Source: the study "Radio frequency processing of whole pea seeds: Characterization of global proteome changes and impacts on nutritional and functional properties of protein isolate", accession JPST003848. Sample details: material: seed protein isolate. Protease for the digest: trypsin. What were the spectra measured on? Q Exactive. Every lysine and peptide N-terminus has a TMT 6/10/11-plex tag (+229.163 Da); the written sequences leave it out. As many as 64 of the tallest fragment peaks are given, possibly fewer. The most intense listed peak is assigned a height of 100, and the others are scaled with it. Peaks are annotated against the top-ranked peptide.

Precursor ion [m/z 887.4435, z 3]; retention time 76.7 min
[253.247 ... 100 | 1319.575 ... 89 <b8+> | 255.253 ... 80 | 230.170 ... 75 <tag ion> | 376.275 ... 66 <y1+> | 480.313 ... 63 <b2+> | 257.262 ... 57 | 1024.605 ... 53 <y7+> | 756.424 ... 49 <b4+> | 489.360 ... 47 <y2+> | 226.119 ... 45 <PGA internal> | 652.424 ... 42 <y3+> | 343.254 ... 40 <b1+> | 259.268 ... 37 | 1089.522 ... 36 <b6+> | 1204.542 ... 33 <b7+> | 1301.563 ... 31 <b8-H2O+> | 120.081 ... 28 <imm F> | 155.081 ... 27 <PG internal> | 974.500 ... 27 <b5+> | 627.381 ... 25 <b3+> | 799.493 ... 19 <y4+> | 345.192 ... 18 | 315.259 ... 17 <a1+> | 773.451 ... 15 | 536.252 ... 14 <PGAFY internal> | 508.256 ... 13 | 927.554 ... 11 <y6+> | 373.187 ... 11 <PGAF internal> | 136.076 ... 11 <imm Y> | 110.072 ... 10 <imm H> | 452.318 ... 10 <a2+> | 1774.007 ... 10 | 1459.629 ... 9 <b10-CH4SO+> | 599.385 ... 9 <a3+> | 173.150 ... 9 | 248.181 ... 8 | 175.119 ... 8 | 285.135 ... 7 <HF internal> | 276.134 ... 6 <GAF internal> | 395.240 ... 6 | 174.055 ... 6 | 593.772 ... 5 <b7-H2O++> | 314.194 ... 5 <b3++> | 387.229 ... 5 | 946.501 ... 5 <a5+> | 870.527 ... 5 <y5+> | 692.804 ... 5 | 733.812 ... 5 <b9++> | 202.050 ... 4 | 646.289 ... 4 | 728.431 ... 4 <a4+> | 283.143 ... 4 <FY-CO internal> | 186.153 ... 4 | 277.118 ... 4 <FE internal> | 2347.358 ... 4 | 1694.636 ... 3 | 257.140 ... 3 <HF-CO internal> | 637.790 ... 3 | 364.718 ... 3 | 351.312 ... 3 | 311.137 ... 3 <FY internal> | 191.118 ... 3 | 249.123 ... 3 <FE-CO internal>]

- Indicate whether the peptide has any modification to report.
  Yes. Modification entry: dioxidation on W5 and oxidation on M9.

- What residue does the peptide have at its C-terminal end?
  Lysine (K).

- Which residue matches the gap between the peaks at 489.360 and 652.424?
  The observed gap, 163.064, agrees with the residue mass of tyrosine (Y), 163.063.

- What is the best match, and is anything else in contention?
  IHFEW(diox)DDDM(ox)GIPGAFYIK, probability 0.90

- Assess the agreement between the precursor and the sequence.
  The calculated m/z comes out at 887.4418, for an error of +2.0 ppm.

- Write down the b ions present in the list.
  b1, b2, b3, b4, b5, b6, b7, b8 and b9.

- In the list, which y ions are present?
  y1, y2, y3, y4, y5, y6 and y7.